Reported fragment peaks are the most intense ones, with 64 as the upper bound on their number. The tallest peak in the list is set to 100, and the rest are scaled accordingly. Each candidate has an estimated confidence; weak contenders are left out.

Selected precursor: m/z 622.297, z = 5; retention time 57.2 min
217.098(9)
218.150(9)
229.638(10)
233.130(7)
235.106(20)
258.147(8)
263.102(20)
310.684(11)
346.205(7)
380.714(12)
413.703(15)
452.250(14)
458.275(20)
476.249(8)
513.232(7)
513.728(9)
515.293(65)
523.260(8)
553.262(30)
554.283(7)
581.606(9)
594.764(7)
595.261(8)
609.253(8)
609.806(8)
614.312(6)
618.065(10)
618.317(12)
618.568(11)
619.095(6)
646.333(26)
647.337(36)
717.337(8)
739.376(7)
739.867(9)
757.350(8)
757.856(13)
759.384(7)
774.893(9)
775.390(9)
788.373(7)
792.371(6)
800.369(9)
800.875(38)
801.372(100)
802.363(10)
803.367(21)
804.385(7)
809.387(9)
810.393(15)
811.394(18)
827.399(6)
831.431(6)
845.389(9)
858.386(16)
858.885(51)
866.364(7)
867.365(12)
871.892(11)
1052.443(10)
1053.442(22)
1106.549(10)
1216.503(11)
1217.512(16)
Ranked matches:
#1 FENRDQYSHLLSDHFLPYQGHNSFR | 90%
Mods: none; Stretches of unproven order: F1-S12, P17-Y18, G20-H21, N22-R25
Labelled peaks: 800.88 = y_13-NH3++ | 553.26 = y_9++ | 803.37 = b_13++ | 871.89 = b_14++ | 845.39 = y_7 | 809.39 = y_13++ | 800.37 = y_13-H2O++ | 581.61 = b_14+++ | 523.26 = y_4 | 609.81 = y_10++ | 717.34 = y_6 | 827.40 = y_7-H2O
Probable co-eluting peptide: FDSSDRSAWYMGPVSR, 3+, precursor 620.95. Ions: 263.10 = b_2 | 458.28 = y_4 | 515.29 = y_5 | 646.33 = y_6 | 866.36 = b_8 | 1052.44 = b_9

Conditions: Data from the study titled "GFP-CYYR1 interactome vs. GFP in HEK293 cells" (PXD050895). The specimen is from Homo sapiens. Conditions of this sample: strain: HEK293; material: cell lysate; extract: GFP-Trap affinity pull-down. The proteins had been digested by trypsin. Precursors were fragmented using HCD; instrument: Q Exactive HF-X.